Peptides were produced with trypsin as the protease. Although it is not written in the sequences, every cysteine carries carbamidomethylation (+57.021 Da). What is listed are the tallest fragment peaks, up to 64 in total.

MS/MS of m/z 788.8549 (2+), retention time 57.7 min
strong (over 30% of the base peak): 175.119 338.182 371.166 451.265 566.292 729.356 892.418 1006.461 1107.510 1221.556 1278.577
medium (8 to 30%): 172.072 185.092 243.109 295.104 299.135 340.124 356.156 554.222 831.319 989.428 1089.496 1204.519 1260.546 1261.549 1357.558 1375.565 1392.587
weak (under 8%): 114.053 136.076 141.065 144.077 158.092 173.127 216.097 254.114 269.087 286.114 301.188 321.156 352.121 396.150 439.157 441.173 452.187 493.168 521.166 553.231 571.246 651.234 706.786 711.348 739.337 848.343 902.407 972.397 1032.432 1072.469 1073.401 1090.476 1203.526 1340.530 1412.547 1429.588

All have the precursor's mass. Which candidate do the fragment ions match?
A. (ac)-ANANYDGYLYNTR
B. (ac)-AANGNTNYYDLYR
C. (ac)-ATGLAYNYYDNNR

B, peptide (ac)-AANGNTNYYDLYR. b and y ion matches: 4 for A, 15 for B and 2 for C.

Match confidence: 0.99
Identified fragments: y1 +R (175.119) | y2 +Y (338.182) | y3 +L (451.265) | y4 +D (566.292) | y5 +Y (729.356) | y6 +Y (892.418) | y7 +N (1006.461) | y8 +T (1107.510) | y9 +N (1221.556) | y10 +G (1278.577) | b1 +(ac)-A (114.053) | b2 +A (185.092) | b3 +N (299.135) | b4 +G (356.156) | b6 +NT (571.246) | y1-NH3 (158.092) | y2-NH3 (321.156) | y5-H2O (711.348) | y7-NH3 (989.428) | y8-H2O (1089.496) | y8-NH3 (1090.476) | y9-NH3 (1204.519) | y10-NH3 (1261.549) | b5-H2O (452.187) | b6-H2O (553.231) | b6-NH3 (554.222) | b8-NH3 (831.319) | int. NG-CO (144.077) | int. NG (172.072) | int. NT (216.097) | int. ANG (243.109) | int. NGN (286.114) | int. NYY (441.173) | imm. Y (136.076)